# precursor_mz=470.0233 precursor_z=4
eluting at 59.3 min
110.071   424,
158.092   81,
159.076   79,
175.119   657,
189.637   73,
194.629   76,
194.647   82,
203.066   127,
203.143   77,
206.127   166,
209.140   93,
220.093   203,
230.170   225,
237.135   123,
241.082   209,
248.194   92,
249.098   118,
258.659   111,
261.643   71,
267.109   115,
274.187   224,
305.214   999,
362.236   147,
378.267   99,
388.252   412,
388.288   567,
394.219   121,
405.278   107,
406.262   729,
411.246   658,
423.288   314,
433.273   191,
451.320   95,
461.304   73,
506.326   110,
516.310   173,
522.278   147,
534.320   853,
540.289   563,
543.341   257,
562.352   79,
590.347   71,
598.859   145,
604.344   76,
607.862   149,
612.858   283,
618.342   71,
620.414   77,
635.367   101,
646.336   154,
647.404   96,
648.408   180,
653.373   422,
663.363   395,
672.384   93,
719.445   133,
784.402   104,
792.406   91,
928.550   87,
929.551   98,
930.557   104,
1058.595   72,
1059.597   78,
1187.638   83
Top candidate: (tmtpro)-TQEEK(tmtpro)LEHVR
Reliability: firm, 99%
Elemental formula: C69[13C]14H139N19[15N]4O25; Theoretical neutral mass: 1876.0664 Da; Backbone bonds with an ion: 9 of 9; Source protein: Tripartite motif-containing protein 55 (TRIM55, Q9BYV6); Taxon: Homo sapiens; Neutral mass: 1876.064 Da; Residues whose order the peaks leave open: none
Fragment ions: 110.071 -> immonium H; 158.092 -> y1-NH3; 175.119 -> y1; 206.127 -> y3^2; 209.140 -> internal-HV-CO; 237.135 -> internal-HV; 249.098 -> internal-EH-H2O; 261.643 -> y4-H2O^2; 267.109 -> internal-EH; 274.187 -> y2; 305.214 -> intact tag; 378.267 -> a1; 394.219 -> y3-NH3; 406.262 -> b1; 411.246 -> y3; 506.326 -> a2; 516.310 -> b2-H2O; 522.278 -> y4-H2O; 534.320 -> b2; 540.289 -> y4; 543.341 -> y6^2; 562.352 -> internal-EK(tmtpro); 598.859 -> y7-H2O^2; 604.344 -> b5-NH3^2; 607.862 -> y7^2; 612.858 -> b5^2; 635.367 -> a3; 646.336 -> b3-NH3; 653.373 -> y5; 663.363 -> b3; 672.384 -> y8^2; 792.406 -> b4

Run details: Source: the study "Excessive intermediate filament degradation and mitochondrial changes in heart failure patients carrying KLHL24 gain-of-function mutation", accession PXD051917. In terms of species, the sample is from Homo sapiens. The sample was digested using trypsin. Fragmentation was carried out by HCD, with Orbitrap Exploris 480 as the instrument.